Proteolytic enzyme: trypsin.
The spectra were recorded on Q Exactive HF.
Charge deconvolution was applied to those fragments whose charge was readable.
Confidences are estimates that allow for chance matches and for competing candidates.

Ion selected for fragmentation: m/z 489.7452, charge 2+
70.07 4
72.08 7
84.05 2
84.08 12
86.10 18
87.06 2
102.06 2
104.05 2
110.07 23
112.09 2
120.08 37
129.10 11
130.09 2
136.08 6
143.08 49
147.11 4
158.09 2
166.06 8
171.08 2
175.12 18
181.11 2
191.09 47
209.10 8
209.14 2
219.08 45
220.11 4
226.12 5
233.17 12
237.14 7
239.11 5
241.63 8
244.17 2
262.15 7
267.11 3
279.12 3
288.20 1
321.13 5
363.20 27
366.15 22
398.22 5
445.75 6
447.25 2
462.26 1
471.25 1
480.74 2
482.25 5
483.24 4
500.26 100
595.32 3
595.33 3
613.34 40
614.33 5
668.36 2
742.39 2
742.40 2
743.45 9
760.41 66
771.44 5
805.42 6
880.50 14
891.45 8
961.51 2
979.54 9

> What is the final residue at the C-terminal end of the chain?
Arginine, symbol R.

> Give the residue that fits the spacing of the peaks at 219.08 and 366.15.
It works out to 147.07, which fits phenylalanine (F) (residue mass 147.07).

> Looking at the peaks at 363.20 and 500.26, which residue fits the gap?
The gap comes to 137.06. The residue that fits is histidine (H), residue mass 137.06.

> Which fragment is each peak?
175.12 (y1) | 262.15 (y2) | 363.20 (y3) | 500.26 (y4) | 613.34 (y5) | 760.41 (y6) | 891.45 (y7) | 219.08 (b2) | 366.15 (b3) | 158.09 (y1-NH3) | 482.25 (y4-H2O) | 483.24 (y4-NH3) | 241.63 (y4-H2O²⁺) | 595.33 (y5-H2O) | 742.40 (y6-H2O) | 191.09 (a2) | 480.74 (precursor-H2O²⁺) | 239.11 (internal HT) | 279.12 (internal MF) | 398.22 (internal FIH) | 86.10 (immonium L/I) | 104.05 (immonium M) | 110.07 (immonium H) | 112.09 (immonium R-NH3) | 120.08 (immonium F)

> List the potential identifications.
SMFIHTSR, probability 99%

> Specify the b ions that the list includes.
b2 and b3.